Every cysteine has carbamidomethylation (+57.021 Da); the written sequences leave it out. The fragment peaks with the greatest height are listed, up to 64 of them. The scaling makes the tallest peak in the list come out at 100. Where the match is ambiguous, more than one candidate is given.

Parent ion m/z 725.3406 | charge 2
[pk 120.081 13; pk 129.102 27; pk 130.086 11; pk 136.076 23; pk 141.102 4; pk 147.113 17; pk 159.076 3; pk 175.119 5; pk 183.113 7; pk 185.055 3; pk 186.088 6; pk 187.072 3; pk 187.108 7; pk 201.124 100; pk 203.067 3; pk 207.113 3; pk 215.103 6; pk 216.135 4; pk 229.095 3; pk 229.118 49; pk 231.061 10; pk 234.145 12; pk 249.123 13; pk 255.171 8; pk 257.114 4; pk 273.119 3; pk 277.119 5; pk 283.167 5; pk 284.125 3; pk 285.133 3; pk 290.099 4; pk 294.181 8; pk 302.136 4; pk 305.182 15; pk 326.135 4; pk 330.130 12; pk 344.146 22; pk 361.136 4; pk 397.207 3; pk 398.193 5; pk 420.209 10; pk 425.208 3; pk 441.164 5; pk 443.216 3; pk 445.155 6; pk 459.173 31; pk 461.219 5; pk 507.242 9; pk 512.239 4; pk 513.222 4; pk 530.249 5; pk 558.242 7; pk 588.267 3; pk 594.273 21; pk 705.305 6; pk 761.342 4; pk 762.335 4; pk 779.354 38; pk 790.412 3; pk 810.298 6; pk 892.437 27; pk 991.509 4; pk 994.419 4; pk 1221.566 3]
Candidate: DLDDVLGQSSDASK
Confidence: 0.99
PTMs: none | Elemental formula: C58H96N16O27 | Monoisotopic mass: 1448.6631 Da | Share of listed intensity explained: 75% | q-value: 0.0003 | Protein match: Cell division protein ZapB (TDE_2153, Q73KR4) | Species: Treponema denticola | Measured neutral mass: 1448.667 Da | Order not shown by the fragments: D1-L2, G7-Q8
Peak annotations:
129.102: y1-H2O
130.086: y1-NH3
147.113: y1
159.076: int AS
185.055: int SD-H2O
186.088: int GQ
187.072: int DA
187.108: int DV-CO
201.124: a2
203.067: int SD
215.103: int DV
216.135: y2-H2O
229.118: b2
231.061: int DD
234.145: y2
273.119: int GQS
290.099: int SSD
305.182: y3
326.135: b3-H2O
330.130: int DDV
344.146: b3
361.136: int SSDA
420.209: y4
441.164: b4-H2O
443.216: int LDDV
459.173: b4
507.242: y5
530.249: a5
558.242: b5
594.273: y6
705.305: y7-NH3
761.342: y8-H2O
779.354: y8
892.437: y9
991.509: y10
1221.566: y12

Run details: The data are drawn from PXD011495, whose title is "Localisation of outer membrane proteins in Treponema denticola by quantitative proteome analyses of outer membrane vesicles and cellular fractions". Sample organism: Treponema denticola ATCC 35405. The sample: strain: ATCC 35405. Digestion of the proteins employed trypsin. Recorded with HCD fragmentation (instrument: Q Exactive).